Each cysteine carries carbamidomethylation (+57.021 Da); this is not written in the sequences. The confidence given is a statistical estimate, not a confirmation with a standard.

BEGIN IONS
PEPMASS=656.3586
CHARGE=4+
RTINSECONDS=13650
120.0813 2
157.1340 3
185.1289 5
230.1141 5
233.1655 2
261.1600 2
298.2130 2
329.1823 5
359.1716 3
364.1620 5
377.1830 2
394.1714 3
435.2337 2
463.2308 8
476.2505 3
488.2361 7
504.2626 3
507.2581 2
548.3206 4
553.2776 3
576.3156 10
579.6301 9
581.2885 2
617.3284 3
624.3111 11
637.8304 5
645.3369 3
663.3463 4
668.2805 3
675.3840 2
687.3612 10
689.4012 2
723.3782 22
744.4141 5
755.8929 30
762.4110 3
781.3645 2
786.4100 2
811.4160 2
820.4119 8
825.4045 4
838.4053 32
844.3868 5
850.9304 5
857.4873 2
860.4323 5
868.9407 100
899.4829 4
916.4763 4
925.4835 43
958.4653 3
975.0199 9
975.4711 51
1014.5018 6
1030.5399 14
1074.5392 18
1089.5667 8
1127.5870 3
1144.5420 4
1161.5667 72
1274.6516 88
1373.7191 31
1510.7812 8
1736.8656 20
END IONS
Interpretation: IALFTQVLPEHVISVHDVANTYR
Estimated probability: 0.99
Could also be: none in contention
Molecular formula: C120H188N32O34
Calculated monoisotopic mass: 2621.3966 Da
Matched intensity: 92%
Observed mass: 2621.405 Da
Marked peaks: 553.2776 [y4], 624.3111 [y5], 723.3782 [y6], 838.4053 [y7], 975.4711 [y8], 488.2361 [y8^2+], 1074.5392 [y9], 1161.5667 [y10], 581.2885 [y10^2+], 1274.6516 [y11], 637.8304 [y11^2+], 1373.7191 [y12], 687.3612 [y12^2+], 1510.7812 [y13], 755.8929 [y13^2+], 504.2626 [y13^3+], 820.4119 [y14^2+], 1736.8656 [y15], 868.9407 [y15^2+], 579.6301 [y15^3+], 925.4835 [y16^2+], 617.3284 [y16^3+], 975.0199 [y17^2+], 1089.5667 [y19^2+], 185.1289 [b2], 298.2130 [b3], 762.4110 [b21^3+], 1144.5420 [y10-NH3], 811.4160 [y14-H2O^2+], 860.4323 [y15-NH3^2+], 916.4763 [y16-H2O^2+], 1030.5399 [y18-NH3^2+], 157.1340 [a2], 230.1141 [int. TQ], 233.1655 [int. LF-CO], 261.1600 [int. LF], 329.1823 [int. TQV], 359.1716 [int. FTQ-H2O], 364.1620 [int. PEH], 377.1830 [int. FTQ], 463.2308 [int. PEHV], 476.2505 [int. FTQV], 576.3156 [int. PEHVI], 663.3463 [int. PEHVIS], 120.0813 [imm(F)]

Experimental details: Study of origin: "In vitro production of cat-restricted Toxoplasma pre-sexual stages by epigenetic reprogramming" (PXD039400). The study's record names Homo sapiens and Toxoplasma gondii RH. Conditions of this sample: strain: RH AP2XII-1 mAID / AP2XI-2 mAID; material: infected human foreskin fibroblast cells; genotype: AP2XII-1 and AP2XI-2 conditional double knockdown (auxin-inducible degron); treatment: indole-3-acetic acid (AP2 depletion); time: 48 h; medium: DMEM with 10% fetal bovine serum. Digestion: trypsin. Measured on Q Exactive HF.